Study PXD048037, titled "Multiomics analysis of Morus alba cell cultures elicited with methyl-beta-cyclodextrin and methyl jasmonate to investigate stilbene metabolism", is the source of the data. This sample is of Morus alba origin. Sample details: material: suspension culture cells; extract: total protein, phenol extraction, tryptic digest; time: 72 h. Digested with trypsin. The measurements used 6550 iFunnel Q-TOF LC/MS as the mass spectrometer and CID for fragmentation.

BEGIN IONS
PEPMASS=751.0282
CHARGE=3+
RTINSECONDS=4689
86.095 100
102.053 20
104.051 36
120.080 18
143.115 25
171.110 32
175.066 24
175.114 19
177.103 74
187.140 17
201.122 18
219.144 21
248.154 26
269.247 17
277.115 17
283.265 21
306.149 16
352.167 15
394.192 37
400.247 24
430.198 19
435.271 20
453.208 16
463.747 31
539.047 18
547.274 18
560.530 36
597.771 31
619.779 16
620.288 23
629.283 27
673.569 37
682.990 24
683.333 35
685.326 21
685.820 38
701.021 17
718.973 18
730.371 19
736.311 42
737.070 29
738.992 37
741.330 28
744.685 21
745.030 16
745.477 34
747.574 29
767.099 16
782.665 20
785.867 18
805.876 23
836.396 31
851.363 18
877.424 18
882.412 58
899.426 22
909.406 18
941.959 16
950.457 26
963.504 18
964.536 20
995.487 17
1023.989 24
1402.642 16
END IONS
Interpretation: GFFEVTHDVSHLTC[+57.0215]ADFLR - strong, 90%
Mods: carbamidomethylation on C14; Formula: C101H147N27O30S; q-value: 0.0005; Observed mass: 2250.063 Da; Order taken from the database: G1-F2, E4-V5, H7-H11, T13-D16, F17-R19
Peaks accounted for: y3 (435.271) | y7 (882.412) | y8 (995.487) | y13^2 (785.867) | y14^2 (836.396) | y16^2 (950.457) | y17^2 (1023.989) | y17^3 (682.990) | b3 (352.167) | b12^2 (685.326) | y15-NH3^2 (877.424) | y16-NH3^2 (941.959) | b11-H2O^2 (619.779) | a2 (177.103) | prec-H2O^3 (745.030) | int. VTHD (453.208) | imm. L/I (86.095) | imm. E (102.053) | imm. F (120.080)